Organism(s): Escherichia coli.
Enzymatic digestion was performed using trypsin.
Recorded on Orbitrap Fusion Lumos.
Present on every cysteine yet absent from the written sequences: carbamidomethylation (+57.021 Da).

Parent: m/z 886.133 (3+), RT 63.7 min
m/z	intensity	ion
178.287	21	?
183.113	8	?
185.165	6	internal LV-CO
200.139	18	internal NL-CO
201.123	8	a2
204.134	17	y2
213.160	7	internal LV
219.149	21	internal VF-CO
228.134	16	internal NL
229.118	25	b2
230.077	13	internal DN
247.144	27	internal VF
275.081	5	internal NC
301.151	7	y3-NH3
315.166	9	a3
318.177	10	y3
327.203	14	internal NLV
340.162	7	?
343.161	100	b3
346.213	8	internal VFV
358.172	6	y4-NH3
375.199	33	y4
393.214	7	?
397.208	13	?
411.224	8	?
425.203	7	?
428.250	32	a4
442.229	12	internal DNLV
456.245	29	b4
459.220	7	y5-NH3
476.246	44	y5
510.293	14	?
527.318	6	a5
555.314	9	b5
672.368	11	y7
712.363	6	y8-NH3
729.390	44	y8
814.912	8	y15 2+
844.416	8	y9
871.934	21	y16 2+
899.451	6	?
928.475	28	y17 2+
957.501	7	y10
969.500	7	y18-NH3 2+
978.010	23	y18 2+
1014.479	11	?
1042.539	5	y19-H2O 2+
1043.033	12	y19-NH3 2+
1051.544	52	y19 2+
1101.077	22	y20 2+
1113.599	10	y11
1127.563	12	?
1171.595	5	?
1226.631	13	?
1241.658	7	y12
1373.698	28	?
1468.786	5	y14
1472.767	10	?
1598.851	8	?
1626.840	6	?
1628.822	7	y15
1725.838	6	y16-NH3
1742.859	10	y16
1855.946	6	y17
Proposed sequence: LDNLVFVINCNLQRLDGPVTGNGK
Assignment confidence: 0.99
Not ruled out: n/a
Modifications: only the fixed ones
Theoretical neutral mass: 2655.3803 Da
Matched intensity: 81%
Bond coverage: 19 of 23
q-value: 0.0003
Protein: Pyruvate dehydrogenase E1 component (aceE, P0AFG9)
Residues whose order the peaks leave open: L1-D2, N11-L12, P18-V19, G23-K24